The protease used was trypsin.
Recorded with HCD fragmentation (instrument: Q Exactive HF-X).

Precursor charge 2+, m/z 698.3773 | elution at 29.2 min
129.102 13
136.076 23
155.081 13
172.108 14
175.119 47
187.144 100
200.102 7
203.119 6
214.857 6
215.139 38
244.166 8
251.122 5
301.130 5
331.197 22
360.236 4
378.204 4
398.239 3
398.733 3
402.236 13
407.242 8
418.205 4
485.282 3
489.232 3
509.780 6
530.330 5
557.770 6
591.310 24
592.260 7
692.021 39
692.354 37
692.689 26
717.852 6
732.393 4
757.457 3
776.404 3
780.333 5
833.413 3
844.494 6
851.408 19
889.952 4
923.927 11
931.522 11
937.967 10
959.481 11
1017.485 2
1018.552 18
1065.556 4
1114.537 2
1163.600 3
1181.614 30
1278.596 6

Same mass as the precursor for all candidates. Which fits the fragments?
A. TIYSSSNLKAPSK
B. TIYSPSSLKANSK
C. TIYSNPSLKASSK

Answer A: TIYSSSNLKAPSK.

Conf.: 99%
What each peak is:
129.102	y1-18
136.076	Y immonium
187.144	a2
215.139	b2
331.197	y3
378.204	b3
402.236	y4
509.780	y10^2
530.330	y5
591.310	y11^2
757.457	y7
844.494	y8
931.522	y9
1018.552	y10
1065.556	b10
1163.600	y11-18
1181.614	y11